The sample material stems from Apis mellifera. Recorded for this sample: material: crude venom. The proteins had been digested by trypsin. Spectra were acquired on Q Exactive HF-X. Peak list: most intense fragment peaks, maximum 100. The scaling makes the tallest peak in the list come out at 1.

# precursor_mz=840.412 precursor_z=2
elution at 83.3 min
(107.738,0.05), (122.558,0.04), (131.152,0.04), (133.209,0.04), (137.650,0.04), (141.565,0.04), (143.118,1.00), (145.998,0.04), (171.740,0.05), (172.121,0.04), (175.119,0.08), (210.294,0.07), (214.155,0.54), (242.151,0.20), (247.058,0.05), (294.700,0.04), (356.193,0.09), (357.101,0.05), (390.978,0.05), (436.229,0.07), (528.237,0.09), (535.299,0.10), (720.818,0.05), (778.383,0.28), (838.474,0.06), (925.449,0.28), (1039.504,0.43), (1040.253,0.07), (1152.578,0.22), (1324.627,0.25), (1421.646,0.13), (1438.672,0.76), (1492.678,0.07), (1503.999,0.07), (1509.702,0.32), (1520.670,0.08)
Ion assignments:
- 175.119: y1 +R
- 436.229: y3 +NF
- 535.299: y4 +V
- 778.383: y6 +NE
- 925.449: y7 +F
- 1039.504: y8 +N
- 1152.578: y9 +L
- 1324.627: y11 +GD
- 1438.672: y12 +N
- 1509.702: y13 +A
- 242.151: b2 +(+57.02)-IA
- 356.193: b3 +N
- 528.237: b5 +GD
- 1421.646: y12-NH3
- 1492.678: y13-NH3
- 143.118: a1
- 214.155: a2
Best hit: (+57.02)-IANGDLNFNEVNFR
Reliability: more likely than not, 75%